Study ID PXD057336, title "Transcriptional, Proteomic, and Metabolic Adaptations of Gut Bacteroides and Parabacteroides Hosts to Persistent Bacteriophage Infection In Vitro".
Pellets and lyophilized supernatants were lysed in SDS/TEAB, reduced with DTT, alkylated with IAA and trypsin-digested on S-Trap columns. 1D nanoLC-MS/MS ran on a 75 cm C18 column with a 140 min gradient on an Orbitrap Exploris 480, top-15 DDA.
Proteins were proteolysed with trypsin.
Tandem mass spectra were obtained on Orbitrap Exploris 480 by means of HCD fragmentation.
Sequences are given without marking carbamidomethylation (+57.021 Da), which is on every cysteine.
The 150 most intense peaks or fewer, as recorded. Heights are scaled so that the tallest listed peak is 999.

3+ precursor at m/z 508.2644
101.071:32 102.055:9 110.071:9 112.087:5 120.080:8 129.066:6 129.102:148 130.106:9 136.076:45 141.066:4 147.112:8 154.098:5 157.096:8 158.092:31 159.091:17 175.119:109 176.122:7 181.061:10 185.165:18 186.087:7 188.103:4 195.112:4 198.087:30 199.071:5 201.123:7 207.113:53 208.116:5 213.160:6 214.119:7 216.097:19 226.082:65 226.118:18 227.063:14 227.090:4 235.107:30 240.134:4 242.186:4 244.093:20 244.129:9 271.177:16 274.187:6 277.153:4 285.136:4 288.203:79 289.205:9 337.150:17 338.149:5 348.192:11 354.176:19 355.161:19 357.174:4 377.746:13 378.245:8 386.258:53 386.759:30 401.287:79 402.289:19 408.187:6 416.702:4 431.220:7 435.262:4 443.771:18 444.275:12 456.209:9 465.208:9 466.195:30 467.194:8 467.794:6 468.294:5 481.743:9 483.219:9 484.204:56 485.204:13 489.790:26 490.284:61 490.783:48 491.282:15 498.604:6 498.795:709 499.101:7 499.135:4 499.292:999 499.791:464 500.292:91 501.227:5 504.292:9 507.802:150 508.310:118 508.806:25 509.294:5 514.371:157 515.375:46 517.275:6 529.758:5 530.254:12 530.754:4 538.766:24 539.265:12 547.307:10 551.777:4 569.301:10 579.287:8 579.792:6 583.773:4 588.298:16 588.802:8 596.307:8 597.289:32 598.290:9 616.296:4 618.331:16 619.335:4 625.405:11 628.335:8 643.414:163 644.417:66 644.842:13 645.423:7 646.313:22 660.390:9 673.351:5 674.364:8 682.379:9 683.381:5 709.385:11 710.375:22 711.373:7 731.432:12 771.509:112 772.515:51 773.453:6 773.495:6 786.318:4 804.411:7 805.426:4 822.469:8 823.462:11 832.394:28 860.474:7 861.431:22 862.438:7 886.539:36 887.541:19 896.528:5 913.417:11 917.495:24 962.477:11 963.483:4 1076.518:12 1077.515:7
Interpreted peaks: 175.119 = y1 +R, 504.292 = y5, 618.331 = y6 +N, 804.411 = y7 +W, 861.431 = y8 +G, 431.220 = y8^2, 962.477 = y9 +T, 481.743 = y9^2, 538.766 = y10^2 +N, 588.298 = y11^2 +V, 644.842 = y12^2 +L, 235.107 = b2 +AY, 348.192 = b3 +L, 1076.518 = b10, 158.092 = y1-NH3, 529.758 = y10-H2O^2, 530.254 = y10-NH3^2, 207.113 = a2, 112.087 = imm. R-NH3, 136.076 = imm. Y, 159.091 = imm. W, 176.122 = y1 13C, 208.116 = a2 13C, 530.754 = y10-NH3^2 13C, 539.265 = y10^2 13C, 588.802 = y11^2 13C, 619.335 = y6 13C, 862.438 = y8 13C, 963.483 = y9 13C, 1077.515 = b10 13C
Ranking:
  AYLVNTGWNGSGKR, strong
Mods: none
Molecular formula: C67H103N21O20
Error: +1.7 ppm
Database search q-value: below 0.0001
Residues whose order the peaks leave open: A1-Y2, S11-K13